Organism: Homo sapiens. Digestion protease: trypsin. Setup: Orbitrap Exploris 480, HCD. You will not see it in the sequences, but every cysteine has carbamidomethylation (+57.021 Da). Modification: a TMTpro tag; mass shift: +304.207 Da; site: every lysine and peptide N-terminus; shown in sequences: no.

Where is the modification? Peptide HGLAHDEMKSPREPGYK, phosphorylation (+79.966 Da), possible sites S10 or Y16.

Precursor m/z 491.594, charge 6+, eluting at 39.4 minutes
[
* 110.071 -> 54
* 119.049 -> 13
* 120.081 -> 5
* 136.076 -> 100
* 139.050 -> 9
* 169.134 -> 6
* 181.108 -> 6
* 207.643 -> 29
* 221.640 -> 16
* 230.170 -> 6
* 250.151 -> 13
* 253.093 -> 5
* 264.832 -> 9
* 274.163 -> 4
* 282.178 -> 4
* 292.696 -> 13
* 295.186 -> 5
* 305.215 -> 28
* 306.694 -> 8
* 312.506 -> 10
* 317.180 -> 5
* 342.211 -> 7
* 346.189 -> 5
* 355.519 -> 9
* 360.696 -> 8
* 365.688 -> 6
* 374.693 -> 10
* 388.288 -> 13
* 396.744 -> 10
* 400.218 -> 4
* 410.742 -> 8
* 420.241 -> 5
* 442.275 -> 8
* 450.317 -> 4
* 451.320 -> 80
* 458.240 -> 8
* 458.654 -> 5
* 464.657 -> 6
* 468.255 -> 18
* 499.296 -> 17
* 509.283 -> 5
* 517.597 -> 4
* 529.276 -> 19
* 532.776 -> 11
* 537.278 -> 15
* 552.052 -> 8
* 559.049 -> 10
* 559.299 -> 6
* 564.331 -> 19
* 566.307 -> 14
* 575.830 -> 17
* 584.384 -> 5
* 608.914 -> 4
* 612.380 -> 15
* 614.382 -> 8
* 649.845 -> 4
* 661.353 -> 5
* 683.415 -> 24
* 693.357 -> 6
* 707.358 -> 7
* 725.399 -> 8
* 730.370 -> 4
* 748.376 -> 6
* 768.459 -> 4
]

The observation of y7 2+ at 575.830, y2 at 614.382 and y4 at 768.459 is consistent with S10 and inconsistent with Y16. Modified at S10: HGLAHDEMKS(+79.97)PREPGYK.

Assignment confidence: almost certain, 99%
Ions assigned: [(136.076, "imm. Y"), (451.320, "y1"), (110.071, "imm. H"), (305.215, "tag ion"), (683.415, "b4"), (468.255, "b6 2+"), (499.296, "b2"), (575.830, "y7 2+"), (221.640, "b1 2+"), (537.278, "int(PREPG)"), (612.380, "b3"), (250.151, "b2 2+"), (532.776, "b7 2+"), (312.506, "b6 3+"), (355.519, "b7 3+"), (614.382, "y2"), (410.742, "b5 2+"), (442.275, "b1"), (306.694, "b3 2+"), (342.211, "b4 2+"), (584.384, "a3"), (253.093, "int(HD)"), (274.163, "b5 3+"), (768.459, "y4")]